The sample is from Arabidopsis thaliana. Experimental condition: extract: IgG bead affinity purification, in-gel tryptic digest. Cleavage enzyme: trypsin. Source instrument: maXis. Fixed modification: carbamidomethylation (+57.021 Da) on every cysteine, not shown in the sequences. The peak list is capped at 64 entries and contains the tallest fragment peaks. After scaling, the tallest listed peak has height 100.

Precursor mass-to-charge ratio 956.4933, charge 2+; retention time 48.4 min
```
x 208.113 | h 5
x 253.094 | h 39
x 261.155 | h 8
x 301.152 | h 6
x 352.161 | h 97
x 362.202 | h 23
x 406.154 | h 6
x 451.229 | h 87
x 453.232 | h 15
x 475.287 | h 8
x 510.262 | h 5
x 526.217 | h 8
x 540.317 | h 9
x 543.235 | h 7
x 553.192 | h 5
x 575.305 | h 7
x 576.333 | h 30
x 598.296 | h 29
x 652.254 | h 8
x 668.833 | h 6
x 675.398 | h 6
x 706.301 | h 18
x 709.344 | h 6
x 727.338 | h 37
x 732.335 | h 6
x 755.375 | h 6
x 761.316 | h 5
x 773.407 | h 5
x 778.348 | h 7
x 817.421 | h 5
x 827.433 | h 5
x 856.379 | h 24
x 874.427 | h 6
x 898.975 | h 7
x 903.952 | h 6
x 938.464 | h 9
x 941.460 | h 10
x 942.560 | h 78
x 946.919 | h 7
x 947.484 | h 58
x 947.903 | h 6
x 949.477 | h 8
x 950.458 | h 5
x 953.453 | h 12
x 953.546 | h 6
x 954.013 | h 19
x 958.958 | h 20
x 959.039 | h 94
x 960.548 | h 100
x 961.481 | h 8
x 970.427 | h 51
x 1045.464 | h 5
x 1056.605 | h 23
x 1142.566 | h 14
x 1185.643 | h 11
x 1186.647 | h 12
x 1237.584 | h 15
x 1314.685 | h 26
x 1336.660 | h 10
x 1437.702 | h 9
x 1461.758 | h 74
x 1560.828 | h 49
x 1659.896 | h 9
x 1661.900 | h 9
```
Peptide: DHVVFEENPGLVTITGGK (0.99)
PTMs: none
Formula: C85H134N22O28
Cleavages seen: 13 of 17
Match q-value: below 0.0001
From protein: Glycerol-3-phosphate dehydrogenase SDP6, mitochondrial (SDP6, Q9SS48)
Protein positions: 421-438
Taxon: Arabidopsis thaliana
Neutral mass: 1910.972 Da
Peak annotations: y3 261.155 | y4 362.202 | y5 475.287 | y6 576.333 | y7 675.398 | y10 942.560 | y11 1056.605 | y12 1185.643 | y13 1314.685 | y14 1461.758 | y15 1560.828 | y16 1659.896 | y17^2+ 898.975 | b2 253.094 | b3 352.161 | b4 451.229 | b5 598.296 | b6 727.338 | b7 856.379 | b8 970.427 | b11 1237.584 | b12 1336.660 | b12^2+ 668.833 | b13 1437.702 | b15-H2O^2+ 817.421 | b17-H2O^2+ 874.427 | p-H2O^2+ 947.484 | y12 isotope 1186.647